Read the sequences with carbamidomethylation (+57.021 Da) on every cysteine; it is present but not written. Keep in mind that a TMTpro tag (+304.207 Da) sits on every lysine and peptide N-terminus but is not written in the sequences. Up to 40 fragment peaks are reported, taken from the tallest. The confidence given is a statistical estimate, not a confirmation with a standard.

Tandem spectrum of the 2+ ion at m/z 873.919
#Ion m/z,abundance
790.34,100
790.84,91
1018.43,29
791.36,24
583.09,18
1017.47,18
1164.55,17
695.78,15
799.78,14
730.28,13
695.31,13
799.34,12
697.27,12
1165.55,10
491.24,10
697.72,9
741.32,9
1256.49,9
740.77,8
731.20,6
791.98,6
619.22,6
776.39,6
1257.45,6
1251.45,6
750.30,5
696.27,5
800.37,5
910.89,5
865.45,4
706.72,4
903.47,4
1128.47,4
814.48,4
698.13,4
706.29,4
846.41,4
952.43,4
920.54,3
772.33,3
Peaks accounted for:
ion	m/z
y5	583.09
y10	1128.47
y11	1256.49
b1	491.24
b2	619.22
b6	1017.47
b7	1164.55
b8	1251.45
a4	776.39
b3-NH3 or y6	730.28
b7 13C	1165.55
y11 13C	1257.45
Candidates: {"WQQGNVFSCSVM": "favoured, 80%", "something unlisted": "outside chance, 20%"}
Neutral mass: 1745.823 Da

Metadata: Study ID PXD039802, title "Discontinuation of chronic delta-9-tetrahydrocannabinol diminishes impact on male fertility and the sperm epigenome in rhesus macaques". The material is from Macaca mulatta. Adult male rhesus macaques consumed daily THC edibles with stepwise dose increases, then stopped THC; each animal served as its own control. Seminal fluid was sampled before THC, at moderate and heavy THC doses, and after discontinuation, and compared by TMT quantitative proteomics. Seminal fluid proteins digested on S-Trap micro with trypsin, labelled with TMTpro 18-plex in two plexes with pooled references; 2D reversed-phase fractionation (20 fractions), 140-min LC, Orbitrap Fusion SPS-MS3. Recorded for this sample: run type: fraction series; material: seminal fluid; mixed conditions: pre-THC, moderate THC, heavy THC and post-discontinuation samples plus pooled reference. The digestion used trypsin. Mass spectrometer used: Orbitrap Fusion. Fragment tolerance: 0.5 m/z.